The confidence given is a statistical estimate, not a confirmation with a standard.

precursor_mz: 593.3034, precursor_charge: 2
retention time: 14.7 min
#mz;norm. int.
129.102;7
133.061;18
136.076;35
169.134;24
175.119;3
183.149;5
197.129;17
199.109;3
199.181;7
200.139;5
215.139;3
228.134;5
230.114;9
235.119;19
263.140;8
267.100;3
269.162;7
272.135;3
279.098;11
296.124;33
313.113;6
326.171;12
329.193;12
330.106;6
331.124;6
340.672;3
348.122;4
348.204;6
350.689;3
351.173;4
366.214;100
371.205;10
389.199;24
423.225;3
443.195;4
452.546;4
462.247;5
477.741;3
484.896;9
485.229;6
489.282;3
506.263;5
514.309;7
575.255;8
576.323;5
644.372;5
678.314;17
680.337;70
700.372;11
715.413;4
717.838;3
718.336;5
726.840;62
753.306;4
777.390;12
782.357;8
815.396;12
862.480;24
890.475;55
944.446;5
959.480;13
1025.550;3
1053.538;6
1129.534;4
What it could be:
1. RDVPPDPIYN	fairly high, 90%
Elemental formula: C53H80N14O17; Theoretical neutral mass: 1184.5826 Da; Bonds covered: 7 of 9; Measured neutral mass: 1184.592 Da; Stretches of unproven order: R1-D2, P5-D6
Assigned peaks: 133.061 y1, 136.076 imm(Y), 272.135 b2, 279.098 y2-NH3, 296.124 y2, 326.171 DPI internal, 340.672 b6++, 371.205 b3, 389.199 b7++, 423.225 PDPI internal, 506.263 y4, 680.337 b6, 718.336 y6, 777.390 b7, 815.396 y7, 862.480 a8, 890.475 b8, 1025.550 a9, 1053.538 b9

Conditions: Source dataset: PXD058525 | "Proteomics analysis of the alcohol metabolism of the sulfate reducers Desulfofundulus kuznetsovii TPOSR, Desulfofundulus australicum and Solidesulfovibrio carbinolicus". Proteins were cut into peptides with trypsin. Tandem mass spectra were obtained on Orbitrap Exploris 480 by means of HCD fragmentation.